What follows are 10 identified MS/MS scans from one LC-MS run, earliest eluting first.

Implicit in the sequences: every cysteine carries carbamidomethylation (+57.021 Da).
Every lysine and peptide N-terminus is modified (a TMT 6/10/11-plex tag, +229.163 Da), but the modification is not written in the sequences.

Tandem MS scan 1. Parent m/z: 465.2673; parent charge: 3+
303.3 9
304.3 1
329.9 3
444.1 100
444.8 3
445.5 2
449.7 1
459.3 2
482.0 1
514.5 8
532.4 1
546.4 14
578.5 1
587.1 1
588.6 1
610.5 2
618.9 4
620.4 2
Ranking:
* KVM[+15.9949]EEQR - 90%
Mods: oxidation on M3
Theoretical neutral mass: 1392.7801 Da
Mass error: -0.0 ppm
Bonds covered: 2 of 6
From protein: Calnexin 1 (PAPYR_8154, A0ABQ8UFE8)
Measured neutral mass: 1392.780 Da
Ions assigned:
mz,ion
303.3,y2
459.3,precursor-H2O^3
546.4,b5^2
610.5,b6^2

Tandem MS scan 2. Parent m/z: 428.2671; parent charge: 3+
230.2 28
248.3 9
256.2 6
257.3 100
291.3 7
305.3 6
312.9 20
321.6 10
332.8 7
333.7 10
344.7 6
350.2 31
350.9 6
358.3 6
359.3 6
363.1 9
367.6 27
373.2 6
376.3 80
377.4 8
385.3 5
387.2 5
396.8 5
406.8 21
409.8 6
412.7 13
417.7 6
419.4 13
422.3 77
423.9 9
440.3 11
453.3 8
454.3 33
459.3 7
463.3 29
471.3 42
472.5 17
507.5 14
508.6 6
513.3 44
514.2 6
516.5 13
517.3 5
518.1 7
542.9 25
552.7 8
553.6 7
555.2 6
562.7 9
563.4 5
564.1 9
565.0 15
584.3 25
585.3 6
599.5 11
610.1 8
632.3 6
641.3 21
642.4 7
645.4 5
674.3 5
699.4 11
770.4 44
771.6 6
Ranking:
* AGIIGEHK - 99%
Mods: only the fixed ones
Theoretical neutral mass: 1281.7811 Da
Mass error: -1.2 ppm
Bonds covered: 5 of 7
From protein: Elongation factor 2 (PAPYR_8680, A0ABQ8UCI6)
Measured neutral mass: 1281.779 Da
Ions assigned:
mz,ion
257.3,y2^2
321.6,b5^2 or y3^2
350.2,y4^2
376.3,y1
377.4,y1 M+1
406.8,y5^2
422.3,precursor-H2O^3
453.3,b3-H2O
454.3,b7^2
463.3,y6^2
471.3,b3
513.3,y2
514.2,y2 M+1
584.3,b4
585.3,b4 M+1
699.4,y4
770.4,b6
771.6,b6 M+1

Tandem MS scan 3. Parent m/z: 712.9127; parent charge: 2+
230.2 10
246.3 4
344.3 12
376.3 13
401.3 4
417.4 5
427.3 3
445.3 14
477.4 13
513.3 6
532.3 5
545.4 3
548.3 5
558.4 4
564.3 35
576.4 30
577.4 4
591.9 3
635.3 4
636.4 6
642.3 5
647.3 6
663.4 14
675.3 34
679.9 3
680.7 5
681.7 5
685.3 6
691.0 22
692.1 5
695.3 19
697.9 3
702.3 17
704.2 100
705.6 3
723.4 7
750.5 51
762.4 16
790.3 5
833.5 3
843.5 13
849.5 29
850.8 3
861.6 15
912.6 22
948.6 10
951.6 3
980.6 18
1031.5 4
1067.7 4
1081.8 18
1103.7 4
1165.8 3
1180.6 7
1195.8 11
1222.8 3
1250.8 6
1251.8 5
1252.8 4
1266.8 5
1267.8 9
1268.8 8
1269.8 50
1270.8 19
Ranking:
* NTMVSVSTK - 99%
Mods: only the fixed ones
Theoretical neutral mass: 1423.8110 Da
Mass error: -0.1 ppm
Bonds covered: 8 of 8
From protein: Tubulin gamma chain (PAPYR_7514, A0ABQ8UFI4)
Measured neutral mass: 1423.811 Da
Ions assigned:
mz,ion
344.3,b1
376.3,y1
417.4,a2
427.3,b2-H2O
445.3,b2
477.4,y2
548.3,a3
558.4,b3-H2O
564.3,y3
576.4,b3
577.4,b3 M+1
663.4,y4
675.3,b4
704.2,precursor-H2O^2
750.5,y5
762.4,b5
833.5,a6
843.5,b6-H2O
849.5,y6
861.6,b6
948.6,b7
980.6,y7
1031.5,b8-H2O
1081.8,y8

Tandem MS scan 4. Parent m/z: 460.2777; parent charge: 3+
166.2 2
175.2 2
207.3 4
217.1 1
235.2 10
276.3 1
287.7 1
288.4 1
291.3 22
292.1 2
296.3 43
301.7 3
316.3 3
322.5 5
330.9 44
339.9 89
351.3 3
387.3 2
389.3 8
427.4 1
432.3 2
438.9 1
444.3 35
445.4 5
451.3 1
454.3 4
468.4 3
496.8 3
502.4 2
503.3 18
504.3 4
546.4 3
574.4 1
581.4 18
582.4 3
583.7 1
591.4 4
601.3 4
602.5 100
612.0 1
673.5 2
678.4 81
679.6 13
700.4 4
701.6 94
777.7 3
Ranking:
* AMAVVPHGVLR - 99%
Mods: only the fixed ones
Theoretical neutral mass: 1377.8118 Da
Mass error: -0.4 ppm
Bonds covered: 8 of 10
From protein: Aminoacyl-histidine dipeptidase (PAPYR_5756, A0ABQ8UM35)
Measured neutral mass: 1377.811 Da
Ions assigned:
mz,ion
175.2,y1
291.3,y5^2
339.9,y6^2
351.3,b5^2
387.3,y3
389.3,y7^2
444.3,y4
445.4,y4 M+1
468.4,b7^2
496.8,b8^2
503.3,b3
504.3,b3 M+1
546.4,b9^2
581.4,y5
582.4,y5 M+1
602.5,b4
678.4,y6
701.6,b5
777.7,y7

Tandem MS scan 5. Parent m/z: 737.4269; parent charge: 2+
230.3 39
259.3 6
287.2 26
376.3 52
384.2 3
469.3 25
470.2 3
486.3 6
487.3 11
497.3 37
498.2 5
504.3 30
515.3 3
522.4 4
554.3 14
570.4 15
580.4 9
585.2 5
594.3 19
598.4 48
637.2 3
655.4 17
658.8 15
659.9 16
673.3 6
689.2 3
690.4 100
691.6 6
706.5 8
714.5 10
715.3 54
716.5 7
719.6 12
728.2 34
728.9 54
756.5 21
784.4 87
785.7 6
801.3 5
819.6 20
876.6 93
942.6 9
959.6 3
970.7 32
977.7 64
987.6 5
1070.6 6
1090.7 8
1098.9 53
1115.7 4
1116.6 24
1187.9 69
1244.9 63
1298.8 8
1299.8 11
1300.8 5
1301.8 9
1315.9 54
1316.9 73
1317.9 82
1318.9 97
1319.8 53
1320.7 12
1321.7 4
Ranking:
* GPLTGEWQK - 99%
Mods: only the fixed ones
Theoretical neutral mass: 1472.8393 Da
Mass error: -0.0 ppm
Bonds covered: 8 of 8
From protein: Dynein heavy chain, cytoplasmic (PAPYR_1884, A0ABQ8UVI2)
Measured neutral mass: 1472.839 Da
Ions assigned:
mz,ion
259.3,a1
287.2,b1
376.3,y1
384.2,b2
469.3,a3
486.3,y2-H2O
487.3,y2-NH3
497.3,b3
498.2,b3 M+1
504.3,y2
570.4,a4
580.4,b4-H2O
594.3,y8^2
598.4,b4
637.2,b5-H2O
655.4,b5
673.3,y3-NH3
690.4,y3
691.6,y3 M+1
728.9,precursor-H2O^2
756.5,a6
784.4,b6
801.3,y4-H2O
819.6,y4
876.6,y5
942.6,a7
959.6,y6-H2O
970.7,b7
977.7,y6
1070.6,a8
1090.7,y7
1187.9,y8

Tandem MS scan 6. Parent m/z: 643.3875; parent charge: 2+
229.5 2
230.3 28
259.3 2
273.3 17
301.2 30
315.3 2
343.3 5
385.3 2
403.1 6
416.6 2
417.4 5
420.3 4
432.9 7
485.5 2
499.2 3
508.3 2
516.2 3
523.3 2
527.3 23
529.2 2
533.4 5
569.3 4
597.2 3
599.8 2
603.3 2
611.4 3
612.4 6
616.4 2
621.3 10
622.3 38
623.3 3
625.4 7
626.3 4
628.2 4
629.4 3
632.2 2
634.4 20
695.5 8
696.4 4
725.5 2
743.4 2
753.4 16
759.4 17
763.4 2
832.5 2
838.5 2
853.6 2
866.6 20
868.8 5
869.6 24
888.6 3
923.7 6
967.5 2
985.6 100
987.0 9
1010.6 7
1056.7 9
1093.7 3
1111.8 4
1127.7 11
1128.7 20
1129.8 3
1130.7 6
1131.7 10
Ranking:
* APEILLGSTR - 99%
Mods: only the fixed ones
Theoretical neutral mass: 1284.7604 Da
Mass error: +0.0 ppm
Bonds covered: 8 of 9
From protein: Mitogen-activated protein kinase (PAPYR_8005, A0ABQ8UBN5)
Measured neutral mass: 1284.760 Da
Ions assigned:
mz,ion
273.3,a1
301.2,b1
403.1,y4-NH3
420.3,y4
499.2,a3
516.2,y5-NH3
527.3,b3
533.4,y5
612.4,a4
622.3,b4-H2O
623.3,b4-H2O M+1
634.4,precursor-H2O^2
725.5,a5
753.4,b5
759.4,y7
866.6,b6
888.6,y8
923.7,b7
985.6,y9
1010.6,b8
1093.7,b9-H2O
1111.8,b9

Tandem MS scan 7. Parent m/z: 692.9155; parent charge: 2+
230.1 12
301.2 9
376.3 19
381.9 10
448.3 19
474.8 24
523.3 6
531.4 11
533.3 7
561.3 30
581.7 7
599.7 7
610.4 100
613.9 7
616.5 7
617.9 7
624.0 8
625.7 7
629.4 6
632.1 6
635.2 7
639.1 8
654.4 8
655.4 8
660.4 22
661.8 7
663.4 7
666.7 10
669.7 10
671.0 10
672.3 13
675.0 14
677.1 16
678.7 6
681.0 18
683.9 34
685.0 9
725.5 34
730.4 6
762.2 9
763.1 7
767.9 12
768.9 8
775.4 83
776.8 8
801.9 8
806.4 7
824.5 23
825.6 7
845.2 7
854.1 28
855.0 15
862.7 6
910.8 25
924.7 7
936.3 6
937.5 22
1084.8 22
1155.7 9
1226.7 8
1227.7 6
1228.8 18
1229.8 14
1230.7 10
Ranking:
* AFLVDSFK - 99%
Mods: only the fixed ones
Theoretical neutral mass: 1383.8168 Da
Mass error: -0.2 ppm
Bonds covered: 7 of 7
From protein: Histidine kinase (PAPYR_3615, A0ABQ8UM18)
Measured neutral mass: 1383.816 Da
Ions assigned:
mz,ion
301.2,b1
376.3,y1
448.3,b2
523.3,y2
533.3,a3
561.3,b3
610.4,y3
660.4,b4
683.9,precursor-H2O^2
725.5,y4
775.4,b5
806.4,y5-H2O
824.5,y5
825.6,y5 M+1
937.5,y6
1084.8,y7

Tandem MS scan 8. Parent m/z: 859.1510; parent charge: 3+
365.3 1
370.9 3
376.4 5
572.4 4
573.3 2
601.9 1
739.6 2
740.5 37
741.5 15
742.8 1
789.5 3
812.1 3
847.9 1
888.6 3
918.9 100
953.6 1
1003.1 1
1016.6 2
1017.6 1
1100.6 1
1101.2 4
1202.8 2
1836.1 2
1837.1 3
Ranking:
* YSPLVVQWYQENVPAPVK - 90%
Mods: only the fixed ones
Theoretical neutral mass: 2574.4252 Da
Mass error: +2.3 ppm
Bonds covered: 8 of 17
From protein: Transmembrane protein (PAPYR_2626, A0ABQ8US48)
Measured neutral mass: 2574.431 Da
Ions assigned:
mz,ion
365.3,a1
370.9,y5^2
376.4,y1
572.4,y3
573.3,y3 M+1
740.5,y5
741.5,y5 M+1
789.5,b5
812.1,b11^2
888.6,b6
918.9,b13^2
953.6,y7
1016.6,b7
1017.6,b7 M+1
1202.8,b8
1836.1,b13

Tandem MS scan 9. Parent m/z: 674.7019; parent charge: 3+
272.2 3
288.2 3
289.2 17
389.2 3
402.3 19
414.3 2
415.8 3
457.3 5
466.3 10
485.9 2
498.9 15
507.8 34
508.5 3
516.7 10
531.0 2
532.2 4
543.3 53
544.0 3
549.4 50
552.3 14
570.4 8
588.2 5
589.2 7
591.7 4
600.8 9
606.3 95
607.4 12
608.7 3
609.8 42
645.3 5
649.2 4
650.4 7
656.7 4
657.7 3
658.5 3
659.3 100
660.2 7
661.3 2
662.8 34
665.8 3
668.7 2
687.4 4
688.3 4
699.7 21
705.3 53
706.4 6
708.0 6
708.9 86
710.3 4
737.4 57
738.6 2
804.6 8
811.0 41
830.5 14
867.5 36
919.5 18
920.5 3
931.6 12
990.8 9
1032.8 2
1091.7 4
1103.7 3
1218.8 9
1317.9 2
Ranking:
* AIGVEMTTADVVGFLNR - 99%
Mods: only the fixed ones
Theoretical neutral mass: 2021.0819 Da
Mass error: +1.0 ppm
Bonds covered: 13 of 16
From protein: phenylalanine--tRNA ligase (PAPYR_881, A0ABQ8UT16)
Measured neutral mass: 2021.084 Da
Ions assigned:
mz,ion
272.2,y2-NH3
289.2,y2
402.3,y3
414.3,b2
466.3,b7^2
507.8,b8-H2O^2
516.7,b8^2
543.3,b9-H2O^2
549.4,y4
552.3,b9^2
570.4,b4
600.8,b10-H2O^2
606.3,y5
607.4,y5 M+1
609.8,b10^2
650.4,b11-H2O^2
659.3,b11^2
662.8,y12^2
687.4,y6-H2O
705.3,y6
706.4,y6 M+1
708.9,b12^2
737.4,b13^2
804.6,y7
811.0,b14^2
830.5,b6
867.5,b15^2
919.5,y8
920.5,y8 M+1
931.6,b7
1091.7,y10
1103.7,b9
1218.8,b10

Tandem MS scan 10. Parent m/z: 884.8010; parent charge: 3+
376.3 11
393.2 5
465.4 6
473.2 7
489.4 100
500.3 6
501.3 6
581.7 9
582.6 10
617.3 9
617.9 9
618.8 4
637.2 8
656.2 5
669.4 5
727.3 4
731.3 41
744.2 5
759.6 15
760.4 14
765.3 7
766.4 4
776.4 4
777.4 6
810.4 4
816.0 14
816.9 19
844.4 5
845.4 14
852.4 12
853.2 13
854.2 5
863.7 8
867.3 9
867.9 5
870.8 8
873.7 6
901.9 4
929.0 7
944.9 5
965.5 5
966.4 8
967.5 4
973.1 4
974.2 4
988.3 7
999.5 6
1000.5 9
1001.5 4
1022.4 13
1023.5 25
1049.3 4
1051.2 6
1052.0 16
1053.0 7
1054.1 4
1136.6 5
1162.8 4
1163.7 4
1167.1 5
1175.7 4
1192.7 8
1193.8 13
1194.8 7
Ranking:
* NTLADLAAYAQVGIGLSQDEAFR - 90%
Mods: only the fixed ones
Theoretical neutral mass: 2651.3758 Da
Mass error: +2.0 ppm
Bonds covered: 9 of 22
From protein: Radial spoke head protein 4 A (PAPYR_10039, A0ABQ8U6T1)
Measured neutral mass: 2651.381 Da
Ions assigned:
mz,ion
376.3,y3-NH3
393.2,y3
637.2,y5
731.3,b12^2
759.6,b13^2
765.3,y6
766.4,y6 M+1
816.0,b14^2
852.4,y7
965.5,y8
1022.4,y9
1162.8,b9
1192.7,y11

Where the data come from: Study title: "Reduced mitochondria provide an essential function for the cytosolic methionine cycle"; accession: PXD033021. Organism: Paratrimastix pyriformis. Sample details: material: cells; tmt channels: differential centrifugation subcellular fractions (LOPIT). The enzyme used for digestion was trypsin. Acquisition: CID on Orbitrap Fusion. MS2 resolution: low (0.5 m/z tolerance).